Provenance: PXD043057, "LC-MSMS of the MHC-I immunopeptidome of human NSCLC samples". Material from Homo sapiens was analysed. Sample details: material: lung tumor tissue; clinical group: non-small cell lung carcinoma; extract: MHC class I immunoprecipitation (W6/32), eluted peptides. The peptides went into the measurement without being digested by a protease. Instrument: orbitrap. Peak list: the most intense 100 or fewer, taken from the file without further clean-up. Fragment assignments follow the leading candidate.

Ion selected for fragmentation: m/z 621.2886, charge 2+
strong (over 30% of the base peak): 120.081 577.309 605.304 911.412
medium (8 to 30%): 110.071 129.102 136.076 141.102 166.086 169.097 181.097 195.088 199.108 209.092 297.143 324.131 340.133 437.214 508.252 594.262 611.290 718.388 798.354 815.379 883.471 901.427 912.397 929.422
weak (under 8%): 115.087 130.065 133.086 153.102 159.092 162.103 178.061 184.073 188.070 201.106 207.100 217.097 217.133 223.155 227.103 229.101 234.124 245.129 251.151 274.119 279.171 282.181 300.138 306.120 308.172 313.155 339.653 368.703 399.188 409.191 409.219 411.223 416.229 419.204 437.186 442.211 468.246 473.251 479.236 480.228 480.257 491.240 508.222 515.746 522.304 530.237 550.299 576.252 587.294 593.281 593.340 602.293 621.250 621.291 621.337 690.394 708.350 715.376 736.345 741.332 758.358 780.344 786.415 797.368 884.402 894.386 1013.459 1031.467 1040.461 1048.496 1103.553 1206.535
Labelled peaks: 166.086 -> y1+ +F, 313.155 -> y2+ +F, 611.290 -> b5+, 758.358 -> b6+ +F, 815.379 -> b7+ +G, 929.422 -> b8+ +N, 209.092 -> b2-NH3+, 479.236 -> b4-NH3+, 593.281 -> b5-H2O+, 594.262 -> b5-NH3+, 297.143 -> b5-H2O++, 741.332 -> b6-NH3+, 797.368 -> b7-H2O+, 798.354 -> b7-NH3+, 399.188 -> b7-H2O++, 911.412 -> b8-H2O+, 912.397 -> b8-NH3+, 530.237 -> b9-NH3++, 901.427 -> a8+, 621.291 -> p++, 120.081 -> Imm-F
Candidate peptides:
  QPRNDFGNFF	99%
Formula: C57H76N16O16
Monoisotopic mass: 1240.5625 Da
Explained intensity: 37%
Bonds covered: 5 of 9
Apparently also in the isolation window: EPMPALEGHIF (2+), giving 227.103 -> b2+, 279.171 -> y2+, 416.229 -> y3+, 473.251 -> y4+, 602.293 -> y5+, 715.376 -> y6+, 786.415 -> y7+, 883.471 -> y8+